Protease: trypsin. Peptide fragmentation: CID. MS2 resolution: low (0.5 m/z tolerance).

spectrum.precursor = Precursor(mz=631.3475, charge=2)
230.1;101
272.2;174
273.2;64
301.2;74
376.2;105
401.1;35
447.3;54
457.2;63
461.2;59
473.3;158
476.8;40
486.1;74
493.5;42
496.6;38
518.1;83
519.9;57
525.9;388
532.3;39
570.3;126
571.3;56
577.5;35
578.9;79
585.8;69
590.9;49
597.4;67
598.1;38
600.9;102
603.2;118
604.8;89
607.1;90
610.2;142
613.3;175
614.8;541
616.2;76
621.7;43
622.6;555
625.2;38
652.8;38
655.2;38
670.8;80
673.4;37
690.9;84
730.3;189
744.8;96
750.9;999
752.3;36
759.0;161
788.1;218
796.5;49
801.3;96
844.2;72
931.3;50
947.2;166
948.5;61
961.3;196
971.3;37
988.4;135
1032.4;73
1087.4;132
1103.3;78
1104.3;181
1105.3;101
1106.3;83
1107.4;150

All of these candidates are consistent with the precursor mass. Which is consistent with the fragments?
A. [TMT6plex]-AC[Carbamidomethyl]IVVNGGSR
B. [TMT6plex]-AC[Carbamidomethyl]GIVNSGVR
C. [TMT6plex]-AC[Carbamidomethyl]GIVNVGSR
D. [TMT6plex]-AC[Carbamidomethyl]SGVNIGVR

(B)

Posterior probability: 0.99
Annotation:
  532.3 y5
  801.3 y8
  961.3 y9
  301.2 b1
  461.2 b2
  518.1 b3
  730.3 b5
  844.2 b6
  931.3 b7
  988.4 b8
  1087.4 b9
  971.3 b8-NH3
  603.2 a4
  613.3 b4-H2O or y6-H2O
  622.6 prec-H2O²⁺